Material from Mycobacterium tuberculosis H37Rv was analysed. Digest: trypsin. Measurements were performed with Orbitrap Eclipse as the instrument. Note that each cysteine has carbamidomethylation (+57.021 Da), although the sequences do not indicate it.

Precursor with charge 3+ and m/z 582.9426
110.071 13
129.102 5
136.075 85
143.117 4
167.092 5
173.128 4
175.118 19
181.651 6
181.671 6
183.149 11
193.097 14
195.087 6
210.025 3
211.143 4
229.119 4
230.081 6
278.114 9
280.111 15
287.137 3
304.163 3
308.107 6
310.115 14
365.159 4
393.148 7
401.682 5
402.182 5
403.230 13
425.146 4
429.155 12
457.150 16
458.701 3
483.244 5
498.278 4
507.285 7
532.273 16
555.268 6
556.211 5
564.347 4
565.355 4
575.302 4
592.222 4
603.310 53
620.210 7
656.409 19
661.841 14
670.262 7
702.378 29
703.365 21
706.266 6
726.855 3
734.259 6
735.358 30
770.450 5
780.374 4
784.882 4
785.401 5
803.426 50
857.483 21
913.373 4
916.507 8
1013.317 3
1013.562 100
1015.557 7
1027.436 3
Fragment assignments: 175.118 y1 +R, 304.163 y2 +E, 403.230 y3 +V, 532.273 y4 +E, 603.310 y5 +A, 702.378 y6 +V, 803.426 y7 +T, 916.507 y8 +L, 1013.562 y9 +P, 507.285 y9²⁺, 661.841 y12²⁺ +DGH, 735.358 y13²⁺ +M[+15.9949], 278.114 b3 +GGY, 425.146 b4 +M[+15.9949], 734.259 b7 +DGH, 287.137 y2-NH3, 498.278 y9-H2O²⁺, 670.262 b7-CH4SO, 1027.436 b10-H2O, 706.266 a7, 167.092 GH-CO internal, 183.149 PL-CO internal, 195.087 GH internal, 211.143 PL internal, 229.119 EV internal, 310.115 DGH internal, 457.150 M[+15.9949]DGH internal, 110.071 immonium H, 136.075 immonium Y
Best candidate: GGYM[+15.9949]DGHPLTVAEVER
Match confidence: near certain
Modifications: oxidation on M4; Formula: C74H115N21O26S; Theoretical neutral mass: 1745.8043 Da; Mass error: +1.0 ppm; Share of listed intensity explained: 69%; Bonds covered: 11 of 15; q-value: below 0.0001; Organism: Mycobacterium tuberculosis; Measured neutral mass: 1745.806 Da